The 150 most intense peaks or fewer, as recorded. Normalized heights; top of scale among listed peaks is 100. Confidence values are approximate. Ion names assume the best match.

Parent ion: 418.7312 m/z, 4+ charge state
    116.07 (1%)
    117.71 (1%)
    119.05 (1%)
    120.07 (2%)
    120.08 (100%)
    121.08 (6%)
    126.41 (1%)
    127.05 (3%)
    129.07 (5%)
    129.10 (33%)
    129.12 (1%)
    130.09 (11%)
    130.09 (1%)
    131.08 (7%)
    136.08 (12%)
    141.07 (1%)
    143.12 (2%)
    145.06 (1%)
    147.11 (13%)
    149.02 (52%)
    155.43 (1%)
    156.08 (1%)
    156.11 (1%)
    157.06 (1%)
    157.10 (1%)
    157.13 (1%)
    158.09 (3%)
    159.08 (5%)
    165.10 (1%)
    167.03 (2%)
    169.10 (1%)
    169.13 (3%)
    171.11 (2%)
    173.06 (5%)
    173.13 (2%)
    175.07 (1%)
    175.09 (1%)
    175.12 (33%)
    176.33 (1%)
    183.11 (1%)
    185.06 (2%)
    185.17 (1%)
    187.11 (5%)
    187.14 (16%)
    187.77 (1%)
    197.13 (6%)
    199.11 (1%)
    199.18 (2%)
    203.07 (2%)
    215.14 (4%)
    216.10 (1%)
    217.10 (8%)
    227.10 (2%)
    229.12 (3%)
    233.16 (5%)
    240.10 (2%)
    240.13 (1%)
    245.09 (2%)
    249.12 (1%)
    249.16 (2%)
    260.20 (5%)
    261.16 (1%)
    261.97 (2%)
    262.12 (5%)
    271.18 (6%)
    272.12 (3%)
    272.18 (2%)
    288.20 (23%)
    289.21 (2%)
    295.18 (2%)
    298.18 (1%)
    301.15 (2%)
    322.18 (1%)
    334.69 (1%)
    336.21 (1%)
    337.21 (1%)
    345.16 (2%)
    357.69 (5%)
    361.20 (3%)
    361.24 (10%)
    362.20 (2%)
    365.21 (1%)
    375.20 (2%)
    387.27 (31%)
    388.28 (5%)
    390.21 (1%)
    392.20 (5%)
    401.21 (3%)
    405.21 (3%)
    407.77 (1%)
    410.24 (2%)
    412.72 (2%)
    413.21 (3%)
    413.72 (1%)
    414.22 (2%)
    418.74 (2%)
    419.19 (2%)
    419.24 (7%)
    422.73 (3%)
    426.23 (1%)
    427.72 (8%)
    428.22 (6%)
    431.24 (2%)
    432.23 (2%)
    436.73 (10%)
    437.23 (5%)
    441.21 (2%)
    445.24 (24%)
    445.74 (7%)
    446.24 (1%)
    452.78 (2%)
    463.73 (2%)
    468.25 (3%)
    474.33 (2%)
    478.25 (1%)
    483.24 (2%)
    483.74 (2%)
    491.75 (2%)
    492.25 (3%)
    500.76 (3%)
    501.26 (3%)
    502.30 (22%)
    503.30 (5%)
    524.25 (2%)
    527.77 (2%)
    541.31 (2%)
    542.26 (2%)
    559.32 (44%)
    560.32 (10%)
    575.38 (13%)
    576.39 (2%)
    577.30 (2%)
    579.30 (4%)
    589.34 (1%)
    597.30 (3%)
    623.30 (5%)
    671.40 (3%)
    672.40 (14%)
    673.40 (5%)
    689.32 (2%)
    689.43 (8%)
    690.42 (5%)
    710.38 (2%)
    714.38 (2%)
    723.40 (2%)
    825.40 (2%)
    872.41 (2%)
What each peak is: y1 (175.12), y2 (288.20), y3 (387.27), y4 (502.30), y5 (559.32), y6 (672.40), b3 (301.15), b7 (714.38), b7++ (357.69), b8++ (401.21), b9++ (436.73), b10++ (500.76), y1-NH3 (158.09), y2-NH3 (271.18), y5-H2O (541.31), b2-NH3 (169.10), b5-H2O (468.25), b8-H2O++ (392.20), b9-H2O++ (427.72), b10-H2O++ (491.75), b10-NH3++ (492.25), int. GDV (272.12), y2-NH3 13C (272.18), y2 13C (289.21), y3 13C (388.28), b9-H2O++ 13C (428.22), b9++ 13C (437.23), b10++ 13C (501.26), y4 13C (503.30), y5 13C (560.32), y6 13C (673.40)
Best hit: KGDGKIDSAQLGDVLR - 0.99
PTMs: none
Formula: C70H122N22O25
Intensity explained: 33%
Backbone bonds with an ion: 10 of 15
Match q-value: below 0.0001
Precursor neutral mass: 1670.896 Da
Residues whose order the peaks leave open: K1-D3, G4-D7

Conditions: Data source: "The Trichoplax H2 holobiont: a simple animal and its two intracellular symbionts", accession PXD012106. The sample was obtained from Trichoplax sp. H2. Protease used: trypsin. Instrument used: Q Exactive. Fragmentation used: HCD.